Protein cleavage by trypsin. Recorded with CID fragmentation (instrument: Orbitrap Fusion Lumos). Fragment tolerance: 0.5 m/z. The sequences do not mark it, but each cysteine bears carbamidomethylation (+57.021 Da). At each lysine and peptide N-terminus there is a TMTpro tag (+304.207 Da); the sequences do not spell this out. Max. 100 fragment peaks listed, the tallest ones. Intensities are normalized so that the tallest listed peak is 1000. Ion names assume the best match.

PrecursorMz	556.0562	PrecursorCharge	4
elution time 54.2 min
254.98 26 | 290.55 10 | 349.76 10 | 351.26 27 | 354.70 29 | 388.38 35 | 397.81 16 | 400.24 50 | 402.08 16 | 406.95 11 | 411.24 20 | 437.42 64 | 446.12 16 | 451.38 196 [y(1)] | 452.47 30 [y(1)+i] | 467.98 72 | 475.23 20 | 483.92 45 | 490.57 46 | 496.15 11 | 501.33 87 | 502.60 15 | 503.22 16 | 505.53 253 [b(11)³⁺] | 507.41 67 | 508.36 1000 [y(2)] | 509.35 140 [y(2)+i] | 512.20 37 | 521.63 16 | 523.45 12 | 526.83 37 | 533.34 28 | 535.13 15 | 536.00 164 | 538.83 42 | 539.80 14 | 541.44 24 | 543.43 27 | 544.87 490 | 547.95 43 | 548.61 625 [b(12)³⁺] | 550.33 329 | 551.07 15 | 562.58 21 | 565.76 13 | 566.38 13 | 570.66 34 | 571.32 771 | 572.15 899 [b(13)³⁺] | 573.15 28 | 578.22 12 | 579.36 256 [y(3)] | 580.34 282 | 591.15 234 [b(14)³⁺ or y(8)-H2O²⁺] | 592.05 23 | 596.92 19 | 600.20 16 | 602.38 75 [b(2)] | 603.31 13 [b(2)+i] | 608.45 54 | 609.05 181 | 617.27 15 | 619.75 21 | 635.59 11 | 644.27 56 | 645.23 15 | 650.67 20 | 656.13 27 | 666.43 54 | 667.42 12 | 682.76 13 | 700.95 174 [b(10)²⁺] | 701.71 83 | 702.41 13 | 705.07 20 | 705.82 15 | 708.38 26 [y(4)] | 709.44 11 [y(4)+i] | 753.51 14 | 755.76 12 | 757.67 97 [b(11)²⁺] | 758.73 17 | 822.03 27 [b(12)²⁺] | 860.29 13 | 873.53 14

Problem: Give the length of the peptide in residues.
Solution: Its length is 15 residues.

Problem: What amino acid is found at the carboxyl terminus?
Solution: K = lysine.

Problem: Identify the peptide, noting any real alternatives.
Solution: HCHAAAATYILEAGK
Probability correct: 99%

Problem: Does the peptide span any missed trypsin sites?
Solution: There are none.

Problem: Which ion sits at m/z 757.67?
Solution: m/z: 757.67 | Ion: b(11)²⁺ | Description: the first 11 residues (HCHAAAATYIL), charge 2+

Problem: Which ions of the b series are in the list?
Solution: b2, b10, b11, b12 and b13.

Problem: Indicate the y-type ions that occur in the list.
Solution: y1, y2, y3 and y4.